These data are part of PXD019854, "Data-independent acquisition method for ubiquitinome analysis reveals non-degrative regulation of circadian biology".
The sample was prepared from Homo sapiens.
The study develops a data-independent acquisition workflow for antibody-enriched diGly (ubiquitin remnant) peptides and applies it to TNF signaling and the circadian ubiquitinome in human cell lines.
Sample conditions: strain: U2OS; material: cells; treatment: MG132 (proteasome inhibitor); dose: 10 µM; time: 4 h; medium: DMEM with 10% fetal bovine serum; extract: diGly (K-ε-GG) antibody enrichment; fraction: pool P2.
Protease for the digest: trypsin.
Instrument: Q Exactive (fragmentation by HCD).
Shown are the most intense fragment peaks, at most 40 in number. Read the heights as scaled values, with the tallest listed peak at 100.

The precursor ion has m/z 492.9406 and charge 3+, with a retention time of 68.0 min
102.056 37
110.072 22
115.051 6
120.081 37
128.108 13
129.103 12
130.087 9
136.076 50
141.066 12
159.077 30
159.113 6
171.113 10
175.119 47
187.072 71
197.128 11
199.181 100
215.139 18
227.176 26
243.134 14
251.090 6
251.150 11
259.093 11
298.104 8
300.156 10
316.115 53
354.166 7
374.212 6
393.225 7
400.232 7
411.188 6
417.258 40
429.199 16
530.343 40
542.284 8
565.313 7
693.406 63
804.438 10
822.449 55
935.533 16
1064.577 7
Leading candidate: LLGEEIEYLK(+114.04)R
Assignment confidence: firm
Could also be: none
Share of listed intensity explained: 81%; Bond coverage: 8 of 10; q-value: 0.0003; Taxon: Homo sapiens; Precursor neutral mass: 1475.800 Da; Order taken from the database: G3-E4
Assigned peaks: y1+ = 175.119, y2+ = 417.258, y3+ = 530.343, y4+ = 693.406, y5+ = 822.449, y6+ = 935.533, y7+ = 1064.577, b2+ = 227.176, b5+ = 542.284, y2-NH3+ = 400.232, y5-H2O+ = 804.438, a2+ = 199.181, internal GE-CO = 159.077, internal LG = 171.113, internal GE = 187.072, internal EI-CO = 215.139, internal EI = 243.134, internal EE = 259.093, internal GEE-H2O = 298.104, internal LGE = 300.156, internal GEE = 316.115, internal LGEE = 429.199, immonium E = 102.056, immonium Y = 136.076